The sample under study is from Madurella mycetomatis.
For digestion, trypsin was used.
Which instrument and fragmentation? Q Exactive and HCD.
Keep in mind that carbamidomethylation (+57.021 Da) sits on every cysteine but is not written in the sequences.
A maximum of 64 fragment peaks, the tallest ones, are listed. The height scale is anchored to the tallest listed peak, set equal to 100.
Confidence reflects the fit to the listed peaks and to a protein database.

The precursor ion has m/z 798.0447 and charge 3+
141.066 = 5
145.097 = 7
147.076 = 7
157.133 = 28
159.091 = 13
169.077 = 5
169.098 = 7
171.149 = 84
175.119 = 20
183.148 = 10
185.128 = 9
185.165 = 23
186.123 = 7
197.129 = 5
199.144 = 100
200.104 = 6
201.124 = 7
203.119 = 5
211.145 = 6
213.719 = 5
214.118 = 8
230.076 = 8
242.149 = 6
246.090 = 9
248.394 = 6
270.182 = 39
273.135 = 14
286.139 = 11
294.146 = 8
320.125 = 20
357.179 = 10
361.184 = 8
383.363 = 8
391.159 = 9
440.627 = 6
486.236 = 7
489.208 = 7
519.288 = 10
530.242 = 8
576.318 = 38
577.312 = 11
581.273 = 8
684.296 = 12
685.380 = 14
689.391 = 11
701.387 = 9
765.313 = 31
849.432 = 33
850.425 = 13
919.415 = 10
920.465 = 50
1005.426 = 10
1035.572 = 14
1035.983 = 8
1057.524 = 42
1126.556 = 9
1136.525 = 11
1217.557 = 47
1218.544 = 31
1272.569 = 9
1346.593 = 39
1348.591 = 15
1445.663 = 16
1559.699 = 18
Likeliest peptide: VVAIGDFMNVECHACIGGTSVR
Reliability: very strong
Modified residues: only the fixed ones
Formula: C100H162N30O32S3
Calculated mass: 2391.1134 Da
Bonds covered: 15 of 21
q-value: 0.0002
Protein: ATP-dependent RNA helicase eIF4A (MMYC01_208751, A0A175VR56)
Species: Madurella mycetomatis
Observed mass: 2391.112 Da
Peptide ends: one end was not made by the enzyme
Explained peaks:
199.14,b2+
171.15,a2+
920.47,y9+
1217.56,y11+
1057.52,y10+
1346.59,y12+
270.18,b3+
576.32,y6+
849.43,y8+
157.13,internal AI-CO
320.13,internal GDF
175.12,y1+
1559.70,y14+
1445.66,y13+
689.39,y7+
286.14,internal IGD
357.18,internal AIGD
1005.43,y18++
919.42,y16++
519.29,y5+
185.13,internal AI
246.09,internal MN
214.12,internal NV
186.12,internal NV-CO
242.15,internal AIG